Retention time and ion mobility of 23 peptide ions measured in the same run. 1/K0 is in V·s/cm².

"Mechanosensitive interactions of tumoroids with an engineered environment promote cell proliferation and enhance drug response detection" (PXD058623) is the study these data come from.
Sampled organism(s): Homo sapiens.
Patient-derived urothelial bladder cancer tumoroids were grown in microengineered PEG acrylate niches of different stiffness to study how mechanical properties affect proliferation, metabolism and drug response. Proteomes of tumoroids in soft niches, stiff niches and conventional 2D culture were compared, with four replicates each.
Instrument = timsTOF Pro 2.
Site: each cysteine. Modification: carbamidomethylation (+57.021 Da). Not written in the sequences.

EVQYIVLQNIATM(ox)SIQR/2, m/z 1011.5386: 37.2 min, 1/K0 1.219
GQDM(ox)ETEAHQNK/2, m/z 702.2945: 4.2 min, 1/K0 0.932
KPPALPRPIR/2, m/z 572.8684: 13.1 min, 1/K0 0.857
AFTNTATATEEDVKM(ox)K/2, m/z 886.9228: 12.8 min, 1/K0 1.158
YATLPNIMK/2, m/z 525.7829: 28.2 min, 1/K0 0.839
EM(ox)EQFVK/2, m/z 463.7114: 11.0 min, 1/K0 0.796
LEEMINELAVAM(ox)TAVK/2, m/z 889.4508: 35.5 min, 1/K0 1.155
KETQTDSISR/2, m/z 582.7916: 5.6 min, 1/K0 0.842
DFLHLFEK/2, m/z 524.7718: 36.6 min, 1/K0 0.836
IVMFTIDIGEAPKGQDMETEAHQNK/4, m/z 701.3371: 32.6 min, 1/K0 0.955
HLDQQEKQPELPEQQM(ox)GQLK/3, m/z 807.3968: 13.5 min, 1/K0 0.888
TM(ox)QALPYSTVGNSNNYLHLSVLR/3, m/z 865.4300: 33.6 min, 1/K0 1.030
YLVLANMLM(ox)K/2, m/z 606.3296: 35.6 min, 1/K0 0.897
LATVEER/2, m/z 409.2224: 8.5 min, 1/K0 0.758
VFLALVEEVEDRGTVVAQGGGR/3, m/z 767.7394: 38.2 min, 1/K0 1.002
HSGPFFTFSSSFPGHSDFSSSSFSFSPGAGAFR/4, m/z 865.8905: 38.6 min, 1/K0 1.067
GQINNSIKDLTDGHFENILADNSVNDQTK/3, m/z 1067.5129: 34.6 min, 1/K0 1.051
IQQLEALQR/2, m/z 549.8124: 19.3 min, 1/K0 0.843
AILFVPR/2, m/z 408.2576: 31.1 min, 1/K0 0.760
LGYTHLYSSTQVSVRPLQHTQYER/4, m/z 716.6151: 22.3 min, 1/K0 0.921
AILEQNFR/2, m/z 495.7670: 20.0 min, 1/K0 0.810
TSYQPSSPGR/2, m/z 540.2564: 8.0 min, 1/K0 0.806
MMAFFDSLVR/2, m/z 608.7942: 39.8 min, 1/K0 0.884